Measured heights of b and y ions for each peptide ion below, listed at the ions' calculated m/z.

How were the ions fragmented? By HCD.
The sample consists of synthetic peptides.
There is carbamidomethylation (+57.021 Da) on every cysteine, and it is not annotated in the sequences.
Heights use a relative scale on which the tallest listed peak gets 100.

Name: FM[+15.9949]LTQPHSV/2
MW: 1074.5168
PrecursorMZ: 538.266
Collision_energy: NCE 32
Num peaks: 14
205.118 6 y2
295.111 56 b2
342.177 19 y3
408.195 9 b3
436.210 3 b7^2
439.230 100 y4
464.731 4 y8^2
479.726 2 b8^2
509.243 4 b4
567.289 8 y5
637.301 2 b5
668.336 31 y6
781.420 60 y7
928.456 9 y8

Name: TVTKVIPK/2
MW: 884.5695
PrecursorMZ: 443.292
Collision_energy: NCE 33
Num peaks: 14
147.113 49 y1
201.123 50 b2
244.166 100 y2
302.171 5 b3
343.234 36 y6^2
357.250 19 y3
392.768 7 y7^2
430.266 9 b4
456.318 17 y4
529.334 22 b5
584.413 10 y5
642.419 22 b6
685.461 81 y6
784.529 5 y7

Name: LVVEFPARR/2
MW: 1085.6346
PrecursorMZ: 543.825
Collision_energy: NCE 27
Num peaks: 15
175.119 76 y1
213.160 100 b2
250.159 6 y4^2
312.228 20 b3
323.693 93 y5^2
331.220 5 y2
388.214 13 y6^2
437.748 92 y7^2
441.271 29 b4
487.283 21 y8^2
499.310 66 y4
646.378 44 y5
775.421 34 y6
874.489 41 y7
912.530 36 b8

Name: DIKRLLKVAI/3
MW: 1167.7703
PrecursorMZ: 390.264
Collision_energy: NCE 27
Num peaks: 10
132.102 31 y1
203.139 15 y2
229.118 6 b2
406.789 9 y7^2
434.292 15 b7^2
470.837 100 y8^2
483.827 21 b8^2
519.345 36 b9^2
527.379 7 y9^2
739.482 4 b6

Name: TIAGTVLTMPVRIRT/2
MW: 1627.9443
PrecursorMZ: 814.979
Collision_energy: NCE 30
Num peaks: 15
120.066 4 y1
215.139 13 b2
286.176 5 b3
343.198 3 b4
444.245 3 b5
543.314 3 b6
593.360 2 y10^2
672.395 5 y12^2
707.914 18 y13^2
741.473 3 y6
755.450 16 b14^2
764.456 100 y14^2
872.513 3 y7
973.561 4 y8
1086.645 4 y9